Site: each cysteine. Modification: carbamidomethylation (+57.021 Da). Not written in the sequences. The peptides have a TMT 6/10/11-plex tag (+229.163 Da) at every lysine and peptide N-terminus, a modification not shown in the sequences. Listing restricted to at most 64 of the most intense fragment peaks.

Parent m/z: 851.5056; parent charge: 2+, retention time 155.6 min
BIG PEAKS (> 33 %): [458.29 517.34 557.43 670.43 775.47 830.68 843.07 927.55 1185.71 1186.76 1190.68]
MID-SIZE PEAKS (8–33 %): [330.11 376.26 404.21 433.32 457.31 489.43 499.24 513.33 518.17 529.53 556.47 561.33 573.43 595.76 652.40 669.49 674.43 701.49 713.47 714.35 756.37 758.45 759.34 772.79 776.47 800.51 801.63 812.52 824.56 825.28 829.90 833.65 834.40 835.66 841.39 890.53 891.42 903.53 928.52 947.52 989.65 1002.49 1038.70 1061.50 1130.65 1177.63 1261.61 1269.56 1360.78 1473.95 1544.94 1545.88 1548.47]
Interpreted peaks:
- 433.32: y2
- 561.33: y3
- 674.43: y4
- 775.47: y5
- 890.53: y6
- 989.65: y7
- 1185.71: y9
- 404.21: b2
- 517.34: b3
- 713.47: b5
- 812.52: b6
- 927.55: b7
- 758.45: y5-17
- 499.24: b3-18
- 489.43: a3
- 376.26: y1 or a2
- 518.17: b3+i
- 776.47: y5+i
- 891.42: y6+i
- 928.52: b7+i
- 1186.76: y9+i
Peptide candidates:
  SSLPVVDTLQGK - 99%
Modifications: only the fixed ones
Molecular formula: C70[13C]8H134N16[15N]2O23
Calculated monoisotopic mass: 1701.0078 Da
Matched intensity: 41%

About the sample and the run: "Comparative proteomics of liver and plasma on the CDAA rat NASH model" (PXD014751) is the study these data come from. The specimen is from Rattus norvegicus. Sample conditions: strain: Han Wistar (RjHan:WI); time: 12 weeks on diet; diet: CDAA and CSAA animals mixed in one TMT plex. Digestion: trypsin. Instrument used: Orbitrap Fusion Lumos. Fragmentation used: CID. Fragment tolerance: 0.5 m/z.